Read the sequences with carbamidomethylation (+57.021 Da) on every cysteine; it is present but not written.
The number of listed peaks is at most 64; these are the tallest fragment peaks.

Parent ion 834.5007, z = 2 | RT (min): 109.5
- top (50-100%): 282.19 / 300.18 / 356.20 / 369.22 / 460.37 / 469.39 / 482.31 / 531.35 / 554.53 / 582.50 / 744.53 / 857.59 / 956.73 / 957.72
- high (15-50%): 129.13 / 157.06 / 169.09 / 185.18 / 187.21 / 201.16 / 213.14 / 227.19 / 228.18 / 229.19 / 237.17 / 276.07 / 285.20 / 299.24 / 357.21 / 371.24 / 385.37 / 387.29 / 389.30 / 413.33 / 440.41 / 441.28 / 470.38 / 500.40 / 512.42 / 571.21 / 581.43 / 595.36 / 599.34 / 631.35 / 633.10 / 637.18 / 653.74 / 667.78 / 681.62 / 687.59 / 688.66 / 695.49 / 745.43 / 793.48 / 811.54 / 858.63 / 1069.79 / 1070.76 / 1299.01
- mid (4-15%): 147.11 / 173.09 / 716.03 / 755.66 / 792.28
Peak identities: 147.11: y1 | 389.30: y3 | 460.37: y4 | 531.35: y5 | 687.59: y7 | 744.53: y8 | 857.59: y9 | 956.73: y10 | 1069.79: y11 | 187.21: b2 | 300.18: b3 | 371.24: b4 | 599.34: b6 | 811.54: b8 | 129.13: y1-H2O | 169.09: b2-H2O | 282.19: b3-H2O | 581.43: b6-H2O | 695.49: b7-NH3 | 793.48: b8-H2O | 688.66: y7 13C | 745.43: y8 13C | 957.72: y10 13C
Proposed peptides:
* VSLADLIVLGGVAAIEK (0.99)
Mods: none; Bonds covered: 12 of 16; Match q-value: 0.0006; Residues whose order the peaks leave open: V1-S2, D5-L6, G11-V12, I15-E16

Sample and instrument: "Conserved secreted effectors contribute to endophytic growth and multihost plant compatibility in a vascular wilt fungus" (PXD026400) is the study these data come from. Sampled organism(s): Fusarium oxysporum f. sp. lycopersici 4287. Experimental condition: strain: 4287; extract: secreted proteins, 3 kDa cutoff concentrate, in-gel trypsin digest. Proteins were proteolysed with trypsin. Recorded on LTQ Orbitrap Elite. Fragment m/z values are accurate only to about 0.5.